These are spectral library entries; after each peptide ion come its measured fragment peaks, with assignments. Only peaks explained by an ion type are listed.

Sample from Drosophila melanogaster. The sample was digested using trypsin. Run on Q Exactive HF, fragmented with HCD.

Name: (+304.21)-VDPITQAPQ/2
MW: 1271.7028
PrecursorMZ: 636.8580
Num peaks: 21
101.070 109 immonium Q
129.065 36 y(1)-H2O
130.048 168 y(1)-NH3
141.101 87 int. AP-CO
147.075 566 y(1)
169.095 56 int. AP
212.101 23 int. TQ-H2O
226.116 19 y(2)-H2O
227.100 129 y(2)-NH3
230.112 41 int. TQ
244.126 999 y(2)
305.206 124 tag ion
315.163 53 y(3)
376.281 46 a(1)
404.275 159 b(1)
519.301 566 b(2)
616.352 72 b(3)
701.437 22 a(4)
729.436 62 b(4)
958.533 37 b(6)
1029.574 21 b(7)
Confidence in the match: very strong, 99%

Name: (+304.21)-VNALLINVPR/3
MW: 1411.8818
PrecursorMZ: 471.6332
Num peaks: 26
112.087 85 immonium R-NH3
158.092 211 y(1)-NH3
175.119 322 y(1)
186.087 44 int. NA
186.124 136 y(3)²⁺
199.180 291 int. LL-CO
214.117 119 int. NV
227.174 163 int. LL
228.133 182 int. IN
255.144 794 y(2)-NH3
272.171 445 y(2)
341.218 199 int. LIN
371.238 141 y(3)
376.281 85 a(1)
404.276 561 b(1)
468.254 98 y(4)-NH3
485.282 652 y(4)
490.324 72 a(2)
518.319 999 b(2)
561.362 185 a(3)
589.356 954 b(3)
598.364 624 y(5)
674.443 87 a(4)
702.443 320 b(4)
711.449 500 y(6)
815.518 73 b(5)
Confidence in the match: very strong, 99%